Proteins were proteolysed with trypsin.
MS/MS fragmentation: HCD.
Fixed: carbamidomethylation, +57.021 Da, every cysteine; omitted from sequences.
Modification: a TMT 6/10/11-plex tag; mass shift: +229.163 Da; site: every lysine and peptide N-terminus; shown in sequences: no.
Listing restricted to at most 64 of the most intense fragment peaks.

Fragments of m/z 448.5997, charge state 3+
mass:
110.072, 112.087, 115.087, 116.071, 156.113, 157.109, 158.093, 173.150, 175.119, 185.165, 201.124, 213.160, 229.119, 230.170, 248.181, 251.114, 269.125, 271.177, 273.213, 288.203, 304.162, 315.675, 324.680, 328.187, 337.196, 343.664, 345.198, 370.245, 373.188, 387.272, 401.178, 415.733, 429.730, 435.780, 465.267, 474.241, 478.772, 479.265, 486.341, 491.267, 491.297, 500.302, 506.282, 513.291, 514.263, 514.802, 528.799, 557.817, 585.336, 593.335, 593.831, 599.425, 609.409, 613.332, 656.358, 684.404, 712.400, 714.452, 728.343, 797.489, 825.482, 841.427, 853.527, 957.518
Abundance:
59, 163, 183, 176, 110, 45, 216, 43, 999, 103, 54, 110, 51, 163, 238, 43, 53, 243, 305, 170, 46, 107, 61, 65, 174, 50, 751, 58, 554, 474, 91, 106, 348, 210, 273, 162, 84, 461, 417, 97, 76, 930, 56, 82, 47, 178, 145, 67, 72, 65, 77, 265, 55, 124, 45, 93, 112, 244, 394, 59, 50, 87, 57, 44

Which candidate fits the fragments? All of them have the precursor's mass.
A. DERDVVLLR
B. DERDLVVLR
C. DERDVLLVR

Option B.

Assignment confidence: 0.99
Matched peaks: [(175.119, "y(1)"), (288.203, "y(2)"), (387.272, "y(3)"), (486.341, "y(4)"), (599.425, "y(5)"), (714.452, "y(6)"), (435.780, "y(7) 2+"), (500.302, "y(8) 2+"), (345.198, "b(1)"), (474.241, "b(2)"), (315.675, "b(3) 2+"), (373.188, "b(4) 2+"), (429.730, "b(5) 2+"), (957.518, "b(6)"), (479.265, "b(6) 2+"), (528.799, "b(7) 2+"), (585.336, "b(8) 2+"), (157.109, "y(1)-H2O"), (158.093, "y(1)-NH3"), (271.177, "y(2)-NH3"), (370.245, "y(3)-NH3"), (853.527, "y(7)-NH3"), (491.297, "y(8)-H2O 2+"), (728.343, "b(4)-NH3"), (841.427, "b(5)-NH3"), (185.165, "LV-CO internal"), (201.124, "DL-CO internal"), (213.160, "LV internal"), (229.119, "DL internal"), (328.187, "DLV internal"), (401.178, "ERD internal"), (514.263, "ERDL internal"), (112.087, "R-NH3 immonium"), (230.170, "cleaved tag")]